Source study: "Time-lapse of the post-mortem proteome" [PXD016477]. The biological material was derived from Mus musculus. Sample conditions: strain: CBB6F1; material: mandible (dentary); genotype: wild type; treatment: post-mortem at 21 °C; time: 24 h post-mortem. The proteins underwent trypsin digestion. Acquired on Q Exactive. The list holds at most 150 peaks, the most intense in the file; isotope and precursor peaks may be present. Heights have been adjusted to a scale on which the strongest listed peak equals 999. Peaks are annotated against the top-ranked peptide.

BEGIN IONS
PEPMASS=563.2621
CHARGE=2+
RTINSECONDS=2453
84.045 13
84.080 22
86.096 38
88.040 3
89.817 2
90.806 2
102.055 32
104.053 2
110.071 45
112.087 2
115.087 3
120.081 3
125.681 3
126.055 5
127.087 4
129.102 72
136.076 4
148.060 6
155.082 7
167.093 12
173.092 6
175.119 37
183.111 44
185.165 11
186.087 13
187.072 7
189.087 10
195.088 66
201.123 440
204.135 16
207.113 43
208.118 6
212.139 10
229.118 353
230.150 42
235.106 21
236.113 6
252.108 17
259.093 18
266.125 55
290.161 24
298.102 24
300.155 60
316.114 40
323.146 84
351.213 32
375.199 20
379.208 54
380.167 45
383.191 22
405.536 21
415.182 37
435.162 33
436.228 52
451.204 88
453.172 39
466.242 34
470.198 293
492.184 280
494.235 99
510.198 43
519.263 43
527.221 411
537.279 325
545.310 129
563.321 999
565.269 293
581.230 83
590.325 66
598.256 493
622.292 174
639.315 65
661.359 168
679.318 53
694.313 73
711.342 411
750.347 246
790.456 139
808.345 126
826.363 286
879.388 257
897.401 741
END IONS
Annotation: 148.060 -> y1 | 470.198 -> y4 | 527.221 -> y5 | 598.256 -> y6 | 711.342 -> y7 | 826.363 -> y8 | 897.401 -> y9 | 229.118 -> b2 | 300.155 -> b3 | 415.182 -> b4 | 259.093 -> y2-NH3 | 316.114 -> y3-NH3 | 453.172 -> y4-NH3 | 510.198 -> y5-NH3 | 581.230 -> y6-NH3 | 694.313 -> y7-NH3 | 879.388 -> y9-H2O | 201.123 -> a2 | 167.093 -> int GH-CO | 186.087 -> int GQ | 187.072 -> int AD | 195.088 -> int GH | 252.108 -> int GHG | 266.125 -> int AGH | 323.146 -> int HGQ | 379.208 -> int LAGH | 380.167 -> int GHGQ | 84.045 -> imm(E-H2O) | 86.096 -> imm(L/I) | 88.040 -> imm(D) | 102.055 -> imm(E) | 110.071 -> imm(H)
Leading candidate: VEADLAGHGQE (prob. 0.80); alternatively VEADIAGHGQE (prob. 0.20)